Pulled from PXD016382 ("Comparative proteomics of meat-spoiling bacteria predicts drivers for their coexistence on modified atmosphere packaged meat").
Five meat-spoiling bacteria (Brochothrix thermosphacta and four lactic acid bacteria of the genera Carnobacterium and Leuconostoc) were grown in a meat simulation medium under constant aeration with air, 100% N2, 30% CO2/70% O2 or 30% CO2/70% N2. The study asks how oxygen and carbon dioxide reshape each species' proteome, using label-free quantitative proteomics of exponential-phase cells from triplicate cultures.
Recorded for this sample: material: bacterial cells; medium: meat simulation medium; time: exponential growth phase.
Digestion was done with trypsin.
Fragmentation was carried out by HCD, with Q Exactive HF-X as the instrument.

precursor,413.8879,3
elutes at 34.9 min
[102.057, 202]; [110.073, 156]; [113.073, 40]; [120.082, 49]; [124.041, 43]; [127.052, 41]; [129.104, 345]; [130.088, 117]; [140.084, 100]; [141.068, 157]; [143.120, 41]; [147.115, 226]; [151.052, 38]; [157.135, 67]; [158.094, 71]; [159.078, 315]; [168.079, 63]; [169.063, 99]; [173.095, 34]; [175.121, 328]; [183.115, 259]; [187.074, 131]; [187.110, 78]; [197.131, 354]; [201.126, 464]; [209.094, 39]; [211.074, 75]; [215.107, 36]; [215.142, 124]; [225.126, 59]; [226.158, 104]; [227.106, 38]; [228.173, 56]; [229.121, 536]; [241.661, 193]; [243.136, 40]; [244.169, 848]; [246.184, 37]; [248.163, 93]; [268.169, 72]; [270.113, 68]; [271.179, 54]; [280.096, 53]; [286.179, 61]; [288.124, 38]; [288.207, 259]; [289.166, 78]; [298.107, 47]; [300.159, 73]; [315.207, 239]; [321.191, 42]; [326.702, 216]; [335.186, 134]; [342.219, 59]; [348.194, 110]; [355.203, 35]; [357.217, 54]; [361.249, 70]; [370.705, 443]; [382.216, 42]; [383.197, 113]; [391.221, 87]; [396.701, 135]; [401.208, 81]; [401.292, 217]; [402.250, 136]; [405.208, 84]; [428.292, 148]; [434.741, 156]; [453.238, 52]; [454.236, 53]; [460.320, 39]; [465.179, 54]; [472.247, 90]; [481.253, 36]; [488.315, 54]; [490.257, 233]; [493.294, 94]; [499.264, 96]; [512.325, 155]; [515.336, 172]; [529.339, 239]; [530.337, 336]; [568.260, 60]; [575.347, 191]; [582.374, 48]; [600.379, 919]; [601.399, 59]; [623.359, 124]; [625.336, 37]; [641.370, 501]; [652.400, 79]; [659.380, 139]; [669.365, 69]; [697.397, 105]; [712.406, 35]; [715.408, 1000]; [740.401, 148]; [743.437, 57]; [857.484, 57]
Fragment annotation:
175.121  y1 +R
289.166  y2 +N
402.250  y3 +I
515.336  y4 +L
652.400  y5 +H
326.702  y5++
391.221  y6++ +E
434.741  y7++ +S
499.264  y8++ +E
243.136  b2 +EL
158.094  y1-NH3
382.216  y6-H2O++
490.257  y8-H2O++
225.126  b2-H2O
102.057  a1
215.142  a2
110.073  immonium H
Proposed peptide: ELESEHLINR
Assignment confidence: 0.99
Modified residues: none; Molecular formula: C52H86N16O19; Mass error: +13.2 ppm; Share of listed intensity explained: 15%; Backbone bonds with an ion: 8 of 9; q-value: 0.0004; Source protein: Transcriptional regulator, HxlR family (C122C_0953, A0A9Q3SZ81); Precursor neutral mass: 1238.642 Da
Another precursor seems to contribute: LDATLAPK (2+), giving y1 147.115, b2 229.121, y2 244.169, b3 300.159, y3 315.207, b4 401.208, y4 428.292, y5 529.339, y6 600.379, y7 715.408